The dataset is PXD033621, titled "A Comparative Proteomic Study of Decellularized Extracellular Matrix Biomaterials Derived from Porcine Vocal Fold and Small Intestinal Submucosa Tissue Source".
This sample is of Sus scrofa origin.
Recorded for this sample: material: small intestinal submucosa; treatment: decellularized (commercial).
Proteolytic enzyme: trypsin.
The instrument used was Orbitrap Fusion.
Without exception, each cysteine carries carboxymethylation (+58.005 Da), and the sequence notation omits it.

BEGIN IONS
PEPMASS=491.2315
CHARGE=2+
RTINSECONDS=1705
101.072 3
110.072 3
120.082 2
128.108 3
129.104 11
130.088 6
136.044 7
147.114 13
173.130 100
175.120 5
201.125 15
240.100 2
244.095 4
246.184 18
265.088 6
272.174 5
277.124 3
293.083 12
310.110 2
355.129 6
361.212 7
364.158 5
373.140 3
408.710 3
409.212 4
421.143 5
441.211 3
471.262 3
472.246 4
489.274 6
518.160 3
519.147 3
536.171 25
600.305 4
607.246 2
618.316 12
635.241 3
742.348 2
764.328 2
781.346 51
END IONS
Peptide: SLM[+31.9898]EQDVK 0.90
Chemical formula: C39H68N10O17S | Monoisotopic mass: 980.4485 Da | Mass error: -0.0 ppm | Bond coverage: 6 of 7 | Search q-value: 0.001 | Precursor neutral mass: 980.448 Da | Stretches of unproven order: S1-L2
Interpreted peaks: 147.114 = y1; 246.184 = y2; 361.212 = y3; 489.274 = y4; 618.316 = y5; 781.346 = y6; 201.125 = b2; 364.158 = b3; 129.104 = y1-H2O; 130.088 = y1-NH3; 471.262 = y4-H2O; 472.246 = y4-NH3; 600.305 = y5-H2O; 764.328 = y6-NH3; 173.130 = a2; 244.095 = internal QD; 265.088 = internal M[+31.9898]E-CO; 277.124 = internal LM[+31.9898]; 293.083 = internal M[+31.9898]E; 355.129 = internal EQD-H2O; 373.140 = internal EQD; 421.143 = internal M[+31.9898]EQ; 536.171 = internal M[+31.9898]EQD; 101.072 = imm Q